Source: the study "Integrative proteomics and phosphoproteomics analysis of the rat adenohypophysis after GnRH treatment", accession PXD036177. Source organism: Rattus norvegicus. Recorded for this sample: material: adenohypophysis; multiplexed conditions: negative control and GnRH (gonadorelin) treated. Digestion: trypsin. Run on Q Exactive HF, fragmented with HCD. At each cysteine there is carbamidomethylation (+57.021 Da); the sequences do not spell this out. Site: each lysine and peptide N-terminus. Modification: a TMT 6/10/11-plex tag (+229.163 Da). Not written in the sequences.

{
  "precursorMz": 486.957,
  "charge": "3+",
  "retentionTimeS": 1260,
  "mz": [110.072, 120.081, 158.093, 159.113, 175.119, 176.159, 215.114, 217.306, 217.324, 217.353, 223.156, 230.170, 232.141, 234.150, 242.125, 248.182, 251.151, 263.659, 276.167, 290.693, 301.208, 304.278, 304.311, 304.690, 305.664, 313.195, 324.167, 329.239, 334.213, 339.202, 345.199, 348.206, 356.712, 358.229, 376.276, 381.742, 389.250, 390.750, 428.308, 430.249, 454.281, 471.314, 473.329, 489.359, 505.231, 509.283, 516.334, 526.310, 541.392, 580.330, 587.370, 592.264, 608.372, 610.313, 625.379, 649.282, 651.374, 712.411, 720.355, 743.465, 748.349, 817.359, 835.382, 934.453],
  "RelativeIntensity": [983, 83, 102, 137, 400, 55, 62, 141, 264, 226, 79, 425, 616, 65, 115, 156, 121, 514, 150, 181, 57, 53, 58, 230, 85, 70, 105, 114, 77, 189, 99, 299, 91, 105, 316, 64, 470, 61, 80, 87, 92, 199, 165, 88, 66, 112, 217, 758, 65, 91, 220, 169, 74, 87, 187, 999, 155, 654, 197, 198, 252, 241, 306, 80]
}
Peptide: QLHSLAGM(ox)K
P(correct): 0.99
Alternative assignments: -
Chemical formula: C58[13C]8H113N15[15N]2O17S
Share of listed intensity explained: 26%
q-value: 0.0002
Protein match: Zinc finger protein 512 (Zfp512, A0A8I6A0X6)
Stretches of unproven order: G7-M8
Peak identities:
  376.276 y1
  580.330 y3
  651.374 y4
  358.229 b1
  471.314 b2
  608.372 b3
  304.690 b3^2+
  348.206 b4^2+
  516.334 y3-CH4SO
  587.370 y4-CH4SO
  339.202 b4-H2O^2+
  110.072 H immonium
  230.170 whole tag
Likely interfering peptide: DCSGVSVHLTR/3 at m/z 487.26, with y1 175.119, y2 276.167, y3 389.250, b2 505.231, y4 526.310, b3 592.264, y5 625.379, b4 649.282, y6 712.411, b5 748.349, b6 835.382, b7 934.453